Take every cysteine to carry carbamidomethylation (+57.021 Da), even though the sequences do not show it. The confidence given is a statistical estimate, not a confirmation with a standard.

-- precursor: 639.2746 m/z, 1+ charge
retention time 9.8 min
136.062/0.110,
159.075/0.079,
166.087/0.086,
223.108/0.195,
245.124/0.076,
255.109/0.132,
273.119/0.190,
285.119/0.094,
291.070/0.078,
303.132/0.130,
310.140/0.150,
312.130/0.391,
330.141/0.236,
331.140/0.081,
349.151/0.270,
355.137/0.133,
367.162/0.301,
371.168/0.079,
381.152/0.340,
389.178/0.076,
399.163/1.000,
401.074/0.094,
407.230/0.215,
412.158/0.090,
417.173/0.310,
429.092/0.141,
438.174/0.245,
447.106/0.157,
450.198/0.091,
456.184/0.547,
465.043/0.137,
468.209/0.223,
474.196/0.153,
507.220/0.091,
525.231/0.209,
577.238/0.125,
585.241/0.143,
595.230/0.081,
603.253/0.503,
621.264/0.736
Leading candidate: GGGTGSGF
Assignment confidence: 99%
Alternative assignments: none
Modifications: none; Formula: C26H38N8O11; Error: +2.1 ppm; Matched intensity: 68%; Cleavages seen: 6 of 7; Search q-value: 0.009; Measured neutral mass: 638.267 Da; Residues the ladder does not order: none
Fragment matches:
159.075  int GT
166.087  y1
223.108  y2
245.124  a4
255.109  b4-H2O
273.119  b4
303.132  int GTGS
310.140  y3
312.130  b5-H2O
330.141  b5
331.140  b5+i
349.151  y4-H2O
367.162  y4
389.178  a6
399.163  b6-H2O
417.173  b6
450.198  y5-H2O
456.184  b7-H2O
468.209  y5
474.196  b7
507.220  y6-H2O
525.231  y6
621.264  prec-H2O

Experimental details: Source species: Homo sapiens. The sample: strain: A375; material: melanoma cells; extract: MHC class I immunopeptides (mild acid elution); method: Orbitrap Astral, data dependent acquisition. Proteolytic digestion was not part of the sample preparation. These are HCD spectra.